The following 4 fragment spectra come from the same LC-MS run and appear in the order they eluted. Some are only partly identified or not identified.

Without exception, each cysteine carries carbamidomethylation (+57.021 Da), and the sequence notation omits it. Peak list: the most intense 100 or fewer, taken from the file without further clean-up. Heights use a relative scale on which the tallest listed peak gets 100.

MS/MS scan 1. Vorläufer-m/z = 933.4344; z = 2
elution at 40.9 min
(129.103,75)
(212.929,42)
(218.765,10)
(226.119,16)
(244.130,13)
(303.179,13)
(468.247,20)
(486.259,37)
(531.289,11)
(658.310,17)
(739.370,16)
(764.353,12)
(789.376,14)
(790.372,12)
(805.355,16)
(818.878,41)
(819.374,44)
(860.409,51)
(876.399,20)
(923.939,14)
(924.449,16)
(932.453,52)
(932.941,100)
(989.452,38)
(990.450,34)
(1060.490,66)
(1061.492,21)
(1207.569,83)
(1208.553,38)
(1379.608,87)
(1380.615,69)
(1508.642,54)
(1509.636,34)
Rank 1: LDKEGDFAEAEEEVQR at M+1 (confidence 99%)
Modifications: none
Bond coverage: 10 of 15
Order not shown by the fragments: L1-D2, G5-D6, E13-V14, Q15-R16
Peak assignments: {"244.130": "internal DK", "303.179": "y2", "468.247": "b4-H2O", "486.259": "b4", "531.289": "y4", "658.310": "b6", "789.376": "y6", "818.878": "y14(2+)", "819.374": "y14(2+) iso1", "860.409": "y7", "876.399": "b8", "923.939": "precursor-H2O(2+)", "924.449": "precursor-H2O(2+) iso1", "989.452": "y8", "990.450": "y8 iso1", "1060.490": "y9", "1061.492": "y9 iso1", "1207.569": "y10", "1379.608": "y12", "1380.615": "y12 iso1", "1508.642": "y13", "1509.636": "y13 iso1"}

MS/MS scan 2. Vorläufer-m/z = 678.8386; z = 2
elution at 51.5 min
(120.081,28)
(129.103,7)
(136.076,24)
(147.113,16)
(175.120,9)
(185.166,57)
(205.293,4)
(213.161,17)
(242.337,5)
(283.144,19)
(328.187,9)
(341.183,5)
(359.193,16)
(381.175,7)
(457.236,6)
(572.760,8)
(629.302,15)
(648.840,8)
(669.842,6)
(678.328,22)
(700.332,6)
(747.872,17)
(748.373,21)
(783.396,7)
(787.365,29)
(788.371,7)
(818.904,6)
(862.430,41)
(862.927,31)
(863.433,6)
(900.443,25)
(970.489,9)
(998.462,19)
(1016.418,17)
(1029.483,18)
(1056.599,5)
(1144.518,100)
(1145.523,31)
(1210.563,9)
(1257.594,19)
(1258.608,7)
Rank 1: VLDEISFTAPDK plus a sodium ion in place of a proton (+21.982 Da), site not determined (confidence 90%)
Peak assignments: {"120.081": "Imm-F", "129.103": "y1-H2O", "147.113": "y1", "185.166": "a2", "213.161": "b2", "328.187": "b3", "381.175": "y3", "457.236": "b4", "572.760": "y10(2+)", "629.302": "y11(2+)", "669.842": "precursor-H2O(2+)", "700.332": "y6", "787.365": "y7", "788.371": "y7 iso1", "900.443": "y8", "1029.483": "y9", "1144.518": "y10", "1145.523": "y10 iso1", "1210.563": "b11", "1257.594": "y11", "1258.608": "y11 iso1"}

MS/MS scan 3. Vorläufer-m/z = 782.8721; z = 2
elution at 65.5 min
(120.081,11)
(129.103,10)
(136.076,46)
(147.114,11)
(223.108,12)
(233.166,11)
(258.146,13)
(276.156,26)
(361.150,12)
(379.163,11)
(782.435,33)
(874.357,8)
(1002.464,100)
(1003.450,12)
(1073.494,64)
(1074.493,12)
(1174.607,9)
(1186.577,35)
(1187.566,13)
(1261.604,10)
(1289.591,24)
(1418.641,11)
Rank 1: YSQLAPLSMFEEK with a sodium ion in place of a proton (+21.982 Da) (unlocalised) (confidence 40%)
Peak assignments: {"120.081": "Imm-F", "129.103": "y1-H2O", "136.076": "Imm-Y", "147.114": "y1", "223.108": "a2", "258.146": "y2-H2O", "276.156": "y2", "361.150": "b3-H2O", "379.163": "b3", "1002.464": "y8", "1073.494": "y9", "1074.493": "y9 iso1", "1186.577": "y10", "1289.591": "b11", "1418.641": "b12"}

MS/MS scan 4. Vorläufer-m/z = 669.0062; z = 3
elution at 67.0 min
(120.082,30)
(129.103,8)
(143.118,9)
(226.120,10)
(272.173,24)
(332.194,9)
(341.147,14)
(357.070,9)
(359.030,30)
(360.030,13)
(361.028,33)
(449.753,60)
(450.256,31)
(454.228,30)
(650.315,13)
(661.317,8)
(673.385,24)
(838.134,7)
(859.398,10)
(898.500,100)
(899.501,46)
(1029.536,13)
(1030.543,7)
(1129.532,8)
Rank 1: MSSIEIDTVMPQDLINAK (confidence 90%)
Modifications: none
Bond coverage: 5 of 17
Order not shown by the fragments: M1-I6, D7-V9, P11-Q12, D13-I15, N16-K18
Peak assignments: {"129.103": "y1-H2O", "226.120": "internal PQ", "332.194": "y3", "341.147": "internal PQD", "449.753": "y8(2+)", "450.256": "y8(2+) iso1", "454.228": "internal PQDL", "661.317": "b6", "673.385": "y6", "859.398": "b8-H2O", "898.500": "y8", "899.501": "y8 iso1", "1029.536": "y9", "1030.543": "y9 iso1"}

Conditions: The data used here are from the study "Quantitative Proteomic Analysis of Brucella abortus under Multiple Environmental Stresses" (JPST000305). The origin of the sample is Brucella abortus. Recorded for this sample: strain: 104-M; material: cells. Digest: trypsin. The peptides were measured on Q Exactive.